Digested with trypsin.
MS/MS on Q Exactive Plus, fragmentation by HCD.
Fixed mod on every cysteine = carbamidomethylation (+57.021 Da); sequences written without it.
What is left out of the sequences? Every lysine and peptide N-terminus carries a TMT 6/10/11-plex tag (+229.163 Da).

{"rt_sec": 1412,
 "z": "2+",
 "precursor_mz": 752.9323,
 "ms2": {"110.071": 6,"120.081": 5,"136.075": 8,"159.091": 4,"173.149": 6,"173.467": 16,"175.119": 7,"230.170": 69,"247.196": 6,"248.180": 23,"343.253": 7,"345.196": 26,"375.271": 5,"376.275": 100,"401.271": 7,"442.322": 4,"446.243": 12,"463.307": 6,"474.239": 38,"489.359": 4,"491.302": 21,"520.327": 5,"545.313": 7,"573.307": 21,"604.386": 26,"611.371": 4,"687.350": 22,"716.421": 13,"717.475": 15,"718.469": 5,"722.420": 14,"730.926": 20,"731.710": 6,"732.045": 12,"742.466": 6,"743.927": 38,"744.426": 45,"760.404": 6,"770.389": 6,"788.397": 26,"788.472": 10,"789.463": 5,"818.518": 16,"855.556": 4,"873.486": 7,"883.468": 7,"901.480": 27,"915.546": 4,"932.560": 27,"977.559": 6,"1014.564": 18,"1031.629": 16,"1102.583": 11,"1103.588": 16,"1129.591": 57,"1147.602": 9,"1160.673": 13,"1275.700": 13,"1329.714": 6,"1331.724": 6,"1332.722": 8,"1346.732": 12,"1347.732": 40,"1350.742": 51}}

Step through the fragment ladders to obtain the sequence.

Converting the precursor at m/z 752.9323 (2+) to neutral mass gives 1503.850 Da.

y series from the C-terminal end, starting value H2O + H+ (19.018):
y1 376.275: +357.257 = K(+229.16)
y2 491.302: +115.027 = D
y3 604.386: +113.084 = L/I
y4 717.475: +113.089 = L/I
y5 818.518: +101.043 = T
y6 932.560: +114.042 = N
y7 1031.629: +99.069 = V
y8 1160.673: +129.044 = E
Interval from the last y ion to the full peptide (MH+): 344.18 = D with the terminal +229.16

The b ladder begins at 1.007 (a proton) and is read from the N-terminus:
b1 345.196: +344.189 = D with the terminal +229.16
b2 474.239: +129.043 = E
b3 573.307: +99.068 = V
b4 687.350: +114.043 = N
b5 788.397: +101.047 = T
b6 901.480: +113.083 = L/I
b7 1014.564: +113.084 = L/I
b8 1129.591: +115.027 = D
Difference between MH+ less water and the last b ion: 357.26 = K(+229.16)

Peptide match DEVNTLLDK; calc. mass 1503.855 Da. The steps do not tell L from I, so the letters chosen there are not shown by the ladders.

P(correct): 99%
Fragment matches: 376.275 = y1+ +K, 491.302 = y2+ +D, 604.386 = y3+ +L, 717.475 = y4+ +L, 818.518 = y5+ +T, 932.560 = y6+ +N, 1031.629 = y7+ +V, 1160.673 = y8+ +E, 345.196 = b1+ +D, 474.239 = b2+ +E, 573.307 = b3+ +V, 687.350 = b4+ +N, 788.397 = b5+ +T, 901.480 = b6+ +L, 1014.564 = b7+ +L, 1129.591 = b8+ +D, 770.389 = b5-H2O+, 883.468 = b6-H2O+, 446.243 = a2+, 545.313 = a3+, 760.404 = a5+, 873.486 = a6+, 743.927 = prec-H2O++, 744.426 = prec-NH3++, 230.170 = tag ion